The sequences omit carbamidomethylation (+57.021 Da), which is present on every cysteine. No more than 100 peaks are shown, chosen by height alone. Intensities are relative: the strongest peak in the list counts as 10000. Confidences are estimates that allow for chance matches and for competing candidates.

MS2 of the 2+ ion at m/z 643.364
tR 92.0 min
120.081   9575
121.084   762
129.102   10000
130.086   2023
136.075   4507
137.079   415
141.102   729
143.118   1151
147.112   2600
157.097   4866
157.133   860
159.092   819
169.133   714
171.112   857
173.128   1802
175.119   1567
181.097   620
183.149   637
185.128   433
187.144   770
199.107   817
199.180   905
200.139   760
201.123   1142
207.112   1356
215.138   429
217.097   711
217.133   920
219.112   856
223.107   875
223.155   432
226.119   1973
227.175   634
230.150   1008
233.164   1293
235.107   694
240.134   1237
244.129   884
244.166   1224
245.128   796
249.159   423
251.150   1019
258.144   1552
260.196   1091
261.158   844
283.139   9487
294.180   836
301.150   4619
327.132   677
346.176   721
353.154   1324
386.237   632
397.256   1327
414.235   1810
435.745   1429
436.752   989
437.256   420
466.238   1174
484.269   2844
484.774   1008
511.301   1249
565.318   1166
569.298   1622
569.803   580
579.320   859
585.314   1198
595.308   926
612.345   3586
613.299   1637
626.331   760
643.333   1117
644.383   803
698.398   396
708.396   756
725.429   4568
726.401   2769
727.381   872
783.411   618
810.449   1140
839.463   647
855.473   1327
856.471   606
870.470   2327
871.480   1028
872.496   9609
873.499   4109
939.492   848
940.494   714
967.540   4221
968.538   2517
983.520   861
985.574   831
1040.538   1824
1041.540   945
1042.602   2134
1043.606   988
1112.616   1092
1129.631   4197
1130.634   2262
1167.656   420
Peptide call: [Carbamyl]-ISGIFLTNHIK - 0.99
Mods: carbamylation on the N-terminus; Formula: C59H96N16O16; Calculated monoisotopic mass: 1284.7190 Da; Intensity explained: 60%; Bond coverage: 10 of 10; From protein: Sulfhydryl oxidase 2 (QSOX2, Q6ZRP7); Location: 404-414; Observed mass: 1284.713 Da; Stretches of unproven order: none
Assigned peaks: 120.081 [F immonium] | 121.084 [F immonium iso1] | 129.102 [a1] | 130.086 [y1-NH3] | 143.118 [internal GI-CO] | 147.112 [y1] | 157.097 [b1] | 171.112 [internal GI] | 187.144 [internal LT-CO] | 215.138 [internal LT] | 223.155 [internal HI-CO] | 226.119 [b2-H2O] | 233.164 [internal IF-CO] | 240.134 [internal SGI-H2O] | 244.129 [b2] | 251.150 [internal HI] | 258.144 [internal SGI] | 260.196 [y2] | 261.158 [internal IF] | 283.139 [b3-H2O] | 301.150 [b3] | 353.154 [internal TNH] | 386.237 [a4] | 397.256 [y3] | 414.235 [b4] | 466.238 [internal LTNH] | 511.301 [y4] | 565.318 [y10 2+] | 612.345 [y5] | 708.396 [y6-NH3] | 725.429 [y6] | 855.473 [y7-NH3] | 856.471 [y7-NH3 iso1] | 872.496 [y7] | 873.499 [y7 iso1] | 985.574 [y8] | 1042.602 [y9] | 1043.606 [y9 iso1] | 1112.616 [y10-NH3] | 1129.631 [y10] | 1130.634 [y10 iso1]

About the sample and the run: The sample was sourced from Homo sapiens. Recorded for this sample: run type: fraction series; strain: HEK293; material: cells; dose: 1 mg peptide; fraction: 06. Digestion of the proteins employed trypsin. The spectra were recorded with HCD fragmentation.